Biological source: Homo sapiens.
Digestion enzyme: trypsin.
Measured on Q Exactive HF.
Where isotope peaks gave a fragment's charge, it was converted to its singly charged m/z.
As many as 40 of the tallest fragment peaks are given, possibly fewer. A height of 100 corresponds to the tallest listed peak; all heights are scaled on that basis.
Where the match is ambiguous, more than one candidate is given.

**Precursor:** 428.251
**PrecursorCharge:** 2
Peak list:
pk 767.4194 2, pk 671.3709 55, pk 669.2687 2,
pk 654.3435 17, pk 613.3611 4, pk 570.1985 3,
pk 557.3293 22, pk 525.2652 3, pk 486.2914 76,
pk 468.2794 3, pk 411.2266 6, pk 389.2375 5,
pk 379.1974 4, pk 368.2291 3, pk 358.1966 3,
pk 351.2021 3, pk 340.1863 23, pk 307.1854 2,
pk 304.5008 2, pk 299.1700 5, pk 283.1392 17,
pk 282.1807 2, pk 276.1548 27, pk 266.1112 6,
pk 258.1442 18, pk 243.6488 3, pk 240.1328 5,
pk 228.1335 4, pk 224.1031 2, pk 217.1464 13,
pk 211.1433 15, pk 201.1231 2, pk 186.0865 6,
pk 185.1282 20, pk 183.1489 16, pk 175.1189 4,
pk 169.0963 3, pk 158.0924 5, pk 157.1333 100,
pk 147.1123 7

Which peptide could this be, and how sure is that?
ALNAPIEK
Certainty: confident

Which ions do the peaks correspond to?
y1 (147.1123) | y2 (276.1548) | y3 (389.2375) | y4 (486.2914) | y4^2 (243.6488) | y5 (557.3293) | y6 (671.3709) | b2 (185.1282) | b3 (299.1700) | y2-H2O (258.1442) | y4-H2O (468.2794) | y6-NH3 (654.3435) | a2 (157.1333) | int. NA-CO (158.0924) | int. AP (169.0963) | int. PI-CO (183.1489) | int. NA (186.0865) | int. PI (211.1433) | int. LN (228.1335) | int. API (282.1807) | int. NAP (283.1392) | int. PIE (340.1863)

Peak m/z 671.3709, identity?
Peak m/z 671.3709 -> y6: the last 6 residues (NAPIEK), charge 1+.

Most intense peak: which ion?
Peak at m/z 157.1333, assigned a2: the first 2 residues (AL), charge 1+, minus CO.